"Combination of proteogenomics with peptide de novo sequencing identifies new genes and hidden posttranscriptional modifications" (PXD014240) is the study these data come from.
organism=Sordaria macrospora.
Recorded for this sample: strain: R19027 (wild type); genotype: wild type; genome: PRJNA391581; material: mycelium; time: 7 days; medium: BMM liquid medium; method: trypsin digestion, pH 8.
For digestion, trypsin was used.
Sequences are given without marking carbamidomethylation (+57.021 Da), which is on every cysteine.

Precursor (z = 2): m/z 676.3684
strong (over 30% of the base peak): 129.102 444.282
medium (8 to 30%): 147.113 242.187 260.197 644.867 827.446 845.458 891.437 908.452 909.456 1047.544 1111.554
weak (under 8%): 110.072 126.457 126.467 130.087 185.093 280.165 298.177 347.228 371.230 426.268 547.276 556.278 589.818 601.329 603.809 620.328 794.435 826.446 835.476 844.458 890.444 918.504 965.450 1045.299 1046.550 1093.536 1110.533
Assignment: LKEM(ox)FKDPSLK 99%
Calculated mass: 1350.7217 Da
Precursor error: +0.4 ppm
Bonds covered: 6 of 10
Taxon: Sordaria macrospora
Peak annotations:
m/z 129.102: y1-H2O
m/z 130.087: y1-NH3
m/z 147.113: y1
m/z 185.093: internal-PS
m/z 242.187: b2
m/z 260.197: y2
m/z 280.165: internal-PSL-H2O
m/z 298.177: internal-PSL
m/z 347.228: y3
m/z 371.230: b3
m/z 426.268: y4-H2O
m/z 444.282: y4
m/z 844.458: b7-CH4SO
m/z 890.444: b7-H2O
m/z 891.437: b7-NH3
m/z 908.452: b7
m/z 1046.550: y9-CH4SO
m/z 1093.536: y9-NH3
m/z 1110.533: y9